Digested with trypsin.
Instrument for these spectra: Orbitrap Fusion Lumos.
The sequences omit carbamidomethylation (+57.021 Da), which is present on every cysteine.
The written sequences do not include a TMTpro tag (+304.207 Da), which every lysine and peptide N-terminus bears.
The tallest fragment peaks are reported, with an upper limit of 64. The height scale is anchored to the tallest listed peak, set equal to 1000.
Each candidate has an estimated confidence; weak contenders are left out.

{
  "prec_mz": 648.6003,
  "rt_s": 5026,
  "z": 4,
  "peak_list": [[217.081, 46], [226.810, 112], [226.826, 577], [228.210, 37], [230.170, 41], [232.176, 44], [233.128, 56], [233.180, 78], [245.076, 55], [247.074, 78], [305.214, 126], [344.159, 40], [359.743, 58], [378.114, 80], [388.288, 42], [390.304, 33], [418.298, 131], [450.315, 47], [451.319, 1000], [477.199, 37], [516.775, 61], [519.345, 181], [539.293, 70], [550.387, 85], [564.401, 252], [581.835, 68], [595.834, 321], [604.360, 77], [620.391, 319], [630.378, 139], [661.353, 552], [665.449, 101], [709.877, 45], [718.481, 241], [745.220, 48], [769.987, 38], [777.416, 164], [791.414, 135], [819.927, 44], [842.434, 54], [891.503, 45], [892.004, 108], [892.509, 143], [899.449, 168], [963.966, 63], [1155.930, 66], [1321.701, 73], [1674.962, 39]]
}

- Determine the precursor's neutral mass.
  2590.372 Da [(m/z − 1.00728) × 4].

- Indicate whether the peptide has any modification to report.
  No, none to report.

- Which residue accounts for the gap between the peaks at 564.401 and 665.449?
  gap=101.048; residue=threonine (T); residue mass=101.048

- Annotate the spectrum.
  [(451.319, "y1 +K"), (564.401, "y2 +L"), (665.449, "y3 +T"), (891.503, "b5"), (539.293, "b6 2+ +W"), (595.834, "b7 2+ +L"), (1321.701, "b8 +M"), (661.353, "b8 2+"), (709.877, "b9 2+ +P"), (791.414, "b10 2+ +Y"), (899.449, "b12 2+ +TD"), (963.966, "b13 2+ +E"), (842.434, "y11-NH3 2+"), (777.416, "b4-NH3"), (217.081, "int. TD"), (245.076, "int. DE"), (477.199, "int. PYTD"), (305.214, "whole tag")]

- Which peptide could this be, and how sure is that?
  {"FGREPWLMPYTDETLK": "99%"}

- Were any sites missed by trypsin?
  1 altogether: after R3.